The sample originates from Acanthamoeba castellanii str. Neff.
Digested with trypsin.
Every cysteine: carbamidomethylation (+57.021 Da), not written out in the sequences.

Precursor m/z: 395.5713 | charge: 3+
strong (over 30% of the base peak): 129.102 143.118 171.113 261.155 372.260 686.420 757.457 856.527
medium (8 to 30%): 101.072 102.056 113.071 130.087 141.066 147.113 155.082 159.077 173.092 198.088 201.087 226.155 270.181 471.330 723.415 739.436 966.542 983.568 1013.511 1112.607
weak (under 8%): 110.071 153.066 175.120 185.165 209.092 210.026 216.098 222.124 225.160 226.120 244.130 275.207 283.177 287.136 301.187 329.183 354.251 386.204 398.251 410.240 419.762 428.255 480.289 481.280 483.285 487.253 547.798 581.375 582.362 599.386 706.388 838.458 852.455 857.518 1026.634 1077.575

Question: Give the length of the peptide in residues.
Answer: A total of 12 residues.

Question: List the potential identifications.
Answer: {"GTGLVASQVPKK": "99%"}

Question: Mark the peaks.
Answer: {"y1+": 147.113, "y2+": 275.207, "y3+": 372.260, "y4+": 471.330, "y5+": 599.386, "y6+": 686.420, "y7+": 757.457, "y8+": 856.527, "y10+": 1026.634, "b2+": 159.077, "b3+": 216.098, "b4+": 329.183, "b5+": 428.255, "y1-H2O+": 129.102, "y1-NH3+": 130.087, "y3-H2O+": 354.251, "y5-NH3+": 582.362, "y8-H2O++": 419.762, "b2-H2O+": 141.066, "b3-H2O+": 198.088, "b5-H2O+": 410.240, "b6-H2O+": 481.280, "a4+": 301.187, "internal GL-CO": 143.118, "internal GL": 171.113, "internal PK": 226.155, "internal GLV": 270.181, "internal ASQ": 287.136, "internal VASQ": 386.204, "Imm-Q": 101.072}

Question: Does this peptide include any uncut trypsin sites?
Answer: 1; cleavage was missed after K11.